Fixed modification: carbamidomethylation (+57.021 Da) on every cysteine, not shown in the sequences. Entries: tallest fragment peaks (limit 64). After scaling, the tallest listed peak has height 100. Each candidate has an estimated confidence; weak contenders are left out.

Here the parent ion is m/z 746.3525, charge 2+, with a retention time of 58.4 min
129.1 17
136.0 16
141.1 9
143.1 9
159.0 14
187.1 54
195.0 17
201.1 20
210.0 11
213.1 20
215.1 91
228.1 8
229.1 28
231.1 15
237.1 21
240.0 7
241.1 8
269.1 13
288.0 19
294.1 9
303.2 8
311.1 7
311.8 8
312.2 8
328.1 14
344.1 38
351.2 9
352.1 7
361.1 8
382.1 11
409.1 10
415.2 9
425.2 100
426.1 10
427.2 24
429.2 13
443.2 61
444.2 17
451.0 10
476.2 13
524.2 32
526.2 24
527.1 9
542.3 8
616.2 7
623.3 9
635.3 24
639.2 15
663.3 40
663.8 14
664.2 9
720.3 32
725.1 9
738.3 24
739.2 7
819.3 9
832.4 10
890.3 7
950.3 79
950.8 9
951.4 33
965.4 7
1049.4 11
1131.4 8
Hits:
  VDIDVPDVDVHGPD - almost certain, 99%
Mods: none
Molecular formula: C64H98N16O25
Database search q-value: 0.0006
Specificity: one end was not made by the enzyme
Stretches of unproven order: V1-D2, V8-D9, P13-D14
Ion assignments:
231.1  y2 +PD
288.0  y3 +G
425.2  y4 +H
524.2  y5 +V
738.3  y7 +VD
427.2  y8(2+) +D
950.3  y9 +P
1049.4  y10 +V
215.1  b2 +VD
328.1  b3 +I
443.2  b4 +D
542.3  b5 +V
311.1  b3-NH3
187.1  a2
415.2  a4
639.2  y6 or b6
426.1  y4 M+1
444.2  b4 M+1
739.2  y7 M+1

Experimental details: Proteins were cut into peptides with trypsin. The fragments were produced by HCD. Low-resolution MS/MS; allow 0.5 m/z on fragment masses.